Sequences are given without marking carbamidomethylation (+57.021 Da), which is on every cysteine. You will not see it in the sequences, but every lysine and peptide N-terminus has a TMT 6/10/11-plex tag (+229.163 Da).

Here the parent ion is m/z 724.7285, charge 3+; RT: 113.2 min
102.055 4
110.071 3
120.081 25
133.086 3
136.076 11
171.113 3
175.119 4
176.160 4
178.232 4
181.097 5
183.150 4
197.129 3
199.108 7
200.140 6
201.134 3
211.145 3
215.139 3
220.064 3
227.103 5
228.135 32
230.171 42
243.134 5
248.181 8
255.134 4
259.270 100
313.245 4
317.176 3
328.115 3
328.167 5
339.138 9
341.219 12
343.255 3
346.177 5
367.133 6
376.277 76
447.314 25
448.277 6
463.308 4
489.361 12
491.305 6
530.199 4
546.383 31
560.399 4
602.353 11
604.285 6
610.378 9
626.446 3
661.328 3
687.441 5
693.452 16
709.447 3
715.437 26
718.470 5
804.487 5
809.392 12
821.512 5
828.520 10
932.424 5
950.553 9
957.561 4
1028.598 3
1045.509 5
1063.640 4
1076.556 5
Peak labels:
604.285	y_4
932.424	y_7 +NVD
1045.509	y_8 +L
448.277	b_2 +AF
602.353	b_4 +PG
715.437	b_5 +L
828.520	b_6 +L
957.561	b_7 +E
1028.598	b_8 +A
687.441	a_5
102.055	Imm-E
120.081	Imm-F
230.171	cleaved tag
Proposed sequence: AFPGLLEAVLNVDQDRW - very high
Modified residues: only the fixed ones
Calculated monoisotopic mass: 2171.1578 Da
Matched intensity: 23%
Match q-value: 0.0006
Observed mass: 2171.164 Da

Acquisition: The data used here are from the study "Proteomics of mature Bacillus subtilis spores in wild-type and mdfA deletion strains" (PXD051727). Taxonomy: Bacillus subtilis PY79. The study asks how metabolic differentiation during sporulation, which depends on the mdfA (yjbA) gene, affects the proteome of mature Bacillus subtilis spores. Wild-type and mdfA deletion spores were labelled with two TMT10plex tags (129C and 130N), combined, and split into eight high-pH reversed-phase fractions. Recorded for this sample: strain: PY79; material: mature spores; extract: high pH reversed-phase peptide fraction; fraction: 6. Digest: trypsin. For these measurements the instrument was Orbitrap Fusion.